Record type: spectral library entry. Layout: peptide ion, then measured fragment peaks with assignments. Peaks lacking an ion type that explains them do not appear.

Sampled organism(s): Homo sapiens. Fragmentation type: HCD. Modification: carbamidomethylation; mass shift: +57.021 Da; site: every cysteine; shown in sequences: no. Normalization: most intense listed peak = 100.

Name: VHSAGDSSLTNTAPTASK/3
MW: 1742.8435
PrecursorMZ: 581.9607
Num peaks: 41
110.072 11 imm. H
147.114 4 y1
209.141 4 a2
216.099 16 internal TN
234.147 8 y2
237.136 44 b2
270.147 5 internal TAP
305.183 9 y3
324.170 11 b3
357.178 4 internal PTAS
362.163 7 b8-H2O 2+
386.206 11 y8-H2O 2+
386.702 12 y8-NH3 2+
406.234 3 y4
418.700 3 b9-H2O 2+
436.731 8 y9-H2O 2+
437.227 12 y9-NH3 2+
469.228 10 b10-H2O 2+
478.231 5 b10 2+
485.273 9 y5-H2O
503.287 100 y5
574.324 53 y6
576.772 10 b12-H2O 2+
585.778 4 b12 2+
636.279 8 b7-H2O
654.291 8 b7
657.361 3 y7-H2O
675.373 43 y7
713.329 4 a8
723.311 56 b8-H2O
741.322 45 b8
771.404 13 y8-H2O
772.388 23 y8-NH3
789.415 51 y8
836.397 24 b9-H2O
854.404 26 b9
872.452 12 y9-H2O
873.436 29 y9-NH3
890.466 37 y9
937.449 18 b10-H2O
955.457 8 b10
Confidence in the match: 0.99